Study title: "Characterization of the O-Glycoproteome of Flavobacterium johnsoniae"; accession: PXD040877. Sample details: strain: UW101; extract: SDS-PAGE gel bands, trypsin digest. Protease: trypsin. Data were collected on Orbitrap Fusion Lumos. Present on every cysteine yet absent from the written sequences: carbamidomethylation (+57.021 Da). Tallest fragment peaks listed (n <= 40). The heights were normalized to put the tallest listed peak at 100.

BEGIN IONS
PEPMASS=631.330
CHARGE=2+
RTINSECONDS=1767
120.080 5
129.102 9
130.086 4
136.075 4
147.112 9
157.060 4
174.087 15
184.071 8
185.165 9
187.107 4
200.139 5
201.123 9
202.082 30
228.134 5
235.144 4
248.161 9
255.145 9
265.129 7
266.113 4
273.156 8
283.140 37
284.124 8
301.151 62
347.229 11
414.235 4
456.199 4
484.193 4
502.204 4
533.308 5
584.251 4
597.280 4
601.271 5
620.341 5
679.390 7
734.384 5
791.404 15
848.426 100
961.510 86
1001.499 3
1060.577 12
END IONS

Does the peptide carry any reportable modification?
None.

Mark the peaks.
[(147.112, "y1"), (248.161, "y2"), (347.229, "y3"), (533.308, "y4"), (620.341, "y5"), (734.384, "y6"), (791.404, "y7"), (848.426, "y8"), (961.510, "y9"), (1060.577, "y10"), (202.082, "b2"), (301.151, "b3"), (414.235, "b4"), (129.102, "y1-H2O"), (130.086, "y1-NH3"), (184.071, "b2-H2O"), (283.140, "b3-H2O"), (284.124, "b3-NH3"), (174.087, "a2"), (273.156, "a3"), (187.107, "internal SV"), (201.123, "internal VT"), (228.134, "internal IGG")]

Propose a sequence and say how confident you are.
#1 NSVIGGNSWVTK - 99%

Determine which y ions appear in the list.
y1, y2, y3, y4, y5, y6, y7, y8, y9 and y10.

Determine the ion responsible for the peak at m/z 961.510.
m/z 961.510: y9, the last 9 residues (IGGNSWVTK), charge 1+.

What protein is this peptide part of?
Serine O-acetyltransferase (Fjoh_2505, A5FGY4), residues 230 to 241.